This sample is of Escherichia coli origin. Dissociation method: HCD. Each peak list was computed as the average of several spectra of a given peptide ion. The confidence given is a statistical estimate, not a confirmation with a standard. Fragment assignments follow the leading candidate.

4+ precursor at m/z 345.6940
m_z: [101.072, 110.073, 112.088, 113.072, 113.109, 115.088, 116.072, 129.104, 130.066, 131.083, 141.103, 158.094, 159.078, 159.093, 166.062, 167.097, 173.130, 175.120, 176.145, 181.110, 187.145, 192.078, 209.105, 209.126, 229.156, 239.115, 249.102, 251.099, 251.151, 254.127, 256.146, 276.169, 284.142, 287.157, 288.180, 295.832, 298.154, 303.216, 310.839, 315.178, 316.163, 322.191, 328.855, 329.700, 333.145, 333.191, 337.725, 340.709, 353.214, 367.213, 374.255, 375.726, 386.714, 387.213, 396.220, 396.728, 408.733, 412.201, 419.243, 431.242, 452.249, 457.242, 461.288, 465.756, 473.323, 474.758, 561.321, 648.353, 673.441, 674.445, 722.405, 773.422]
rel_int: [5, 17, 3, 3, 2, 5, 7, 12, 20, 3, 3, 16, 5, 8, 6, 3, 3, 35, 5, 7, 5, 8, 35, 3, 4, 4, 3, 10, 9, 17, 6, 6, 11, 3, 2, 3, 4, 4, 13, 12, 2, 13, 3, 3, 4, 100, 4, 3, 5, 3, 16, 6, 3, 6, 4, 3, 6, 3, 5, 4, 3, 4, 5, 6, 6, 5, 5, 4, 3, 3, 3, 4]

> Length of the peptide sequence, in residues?
Residue count: 12.

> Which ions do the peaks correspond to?
- 175.120: y1 +R
- 276.169: y2 +T
- 333.191: y3 +G
- 167.097: y3++
- 209.105: b2 +AH
- 322.191: b3 +L
- 367.213: b6++ +KPW
- 431.242: b7++ +Q
- 474.758: b8++ +S
- 158.094: y1-NH3
- 315.178: y3-H2O
- 316.163: y3-NH3
- 181.110: a2
- 131.083: int(GT-CO)
- 159.078: int(GT)
- 251.151: int(HL)
- 256.146: int(PW-CO)
- 284.142: int(PW)
- 412.201: int(PWQ)
- 101.072: imm Q
- 110.073: imm H
- 112.088: imm R-NH3
- 159.093: imm W

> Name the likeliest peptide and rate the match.
AHLKPWQSVGTR
Certainty: 0.99
Alternative assignments: none found

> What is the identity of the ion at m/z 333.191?
m/z 333.191 = y3; the last 3 residues (GTR), charge 1+.